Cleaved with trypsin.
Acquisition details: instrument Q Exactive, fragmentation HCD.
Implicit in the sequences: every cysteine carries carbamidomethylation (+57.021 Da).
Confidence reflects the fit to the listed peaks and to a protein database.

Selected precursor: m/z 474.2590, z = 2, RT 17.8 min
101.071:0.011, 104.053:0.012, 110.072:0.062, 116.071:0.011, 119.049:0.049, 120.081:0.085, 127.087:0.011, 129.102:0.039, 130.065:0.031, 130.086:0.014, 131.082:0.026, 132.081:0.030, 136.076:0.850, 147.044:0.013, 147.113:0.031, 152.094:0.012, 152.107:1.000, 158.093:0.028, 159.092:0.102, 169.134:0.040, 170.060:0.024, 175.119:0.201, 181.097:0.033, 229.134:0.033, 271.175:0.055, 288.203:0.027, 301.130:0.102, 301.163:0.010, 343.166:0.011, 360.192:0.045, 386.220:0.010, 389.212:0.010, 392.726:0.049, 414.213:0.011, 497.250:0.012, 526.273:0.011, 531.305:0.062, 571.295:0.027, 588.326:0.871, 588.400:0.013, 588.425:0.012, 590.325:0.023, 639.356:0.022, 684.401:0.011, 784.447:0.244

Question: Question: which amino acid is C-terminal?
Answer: Arginine (R)

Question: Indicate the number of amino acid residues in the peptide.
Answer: Length: 7 residues.

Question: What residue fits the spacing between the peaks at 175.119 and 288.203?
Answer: The match is leucine or isoleucine (L/I): gap 113.084, residue mass 113.084.

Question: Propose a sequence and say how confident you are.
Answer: YK(cr)GGWIR, confident

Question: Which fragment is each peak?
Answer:
ion	m/z
Imm-Y	136.076
y1-NH3	158.093
Imm-W	159.092
y1	175.119
y2-NH3	271.175
y2	288.203
int(GGW)	301.130
b2-NH3	343.166
b2	360.192
y6(2+)	392.726
int(GGWI)	414.213
int(K(cr)GGW)	497.250
y4	531.305
y5-NH3	571.295
y5	588.326
y6	784.447

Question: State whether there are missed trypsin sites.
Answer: None were missed.

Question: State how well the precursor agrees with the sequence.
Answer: +1.0 ppm, based on a calculated m/z of 474.2585.

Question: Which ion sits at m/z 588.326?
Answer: m/z 588.326 is assigned as y5, that is, the last 5 residues (GGWIR), charge 1+.

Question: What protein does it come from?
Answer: Respiratory nitrate reductase 1 beta chain (narH, P11349), residues 62 to 68.